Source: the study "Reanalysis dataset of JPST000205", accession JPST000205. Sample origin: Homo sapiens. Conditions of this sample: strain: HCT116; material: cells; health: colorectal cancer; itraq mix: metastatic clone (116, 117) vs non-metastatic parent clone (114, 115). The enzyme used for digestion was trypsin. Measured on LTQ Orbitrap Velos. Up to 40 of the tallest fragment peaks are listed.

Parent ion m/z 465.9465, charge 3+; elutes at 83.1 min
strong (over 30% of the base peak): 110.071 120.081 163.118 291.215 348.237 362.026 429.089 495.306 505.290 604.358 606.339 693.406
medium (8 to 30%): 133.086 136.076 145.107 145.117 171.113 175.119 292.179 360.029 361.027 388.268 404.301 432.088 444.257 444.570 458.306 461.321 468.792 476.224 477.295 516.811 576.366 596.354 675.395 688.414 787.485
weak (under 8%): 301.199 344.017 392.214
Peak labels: 291.215 (y1 +K(itraq4)) | 348.237 (y2 +G) | 495.306 (y3 +F) | 596.354 (y4 +T) | 693.406 (y5 +P) | 292.179 (b1 +(itraq4)-F) | 505.290 (b3 +VN) | 604.358 (b4 +V) | 675.395 (y5-18) | 477.295 (a3) | 576.366 (a4) | 120.081 (immonium F)
Peptide: (itraq4)-FVNVVPTFGK(itraq4)
P(correct): 0.99
PTMs: an iTRAQ 4-plex tag on the N-terminus and an iTRAQ 4-plex tag on K10
Molecular formula: C62[13C]6H106N14[15N]2O15
Precursor error: +0.8 ppm
Share of listed intensity explained: 52%
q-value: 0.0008
Protein: Ubiquitin-like FUBI-ribosomal protein eS30 fusion protein (FAU, P62861)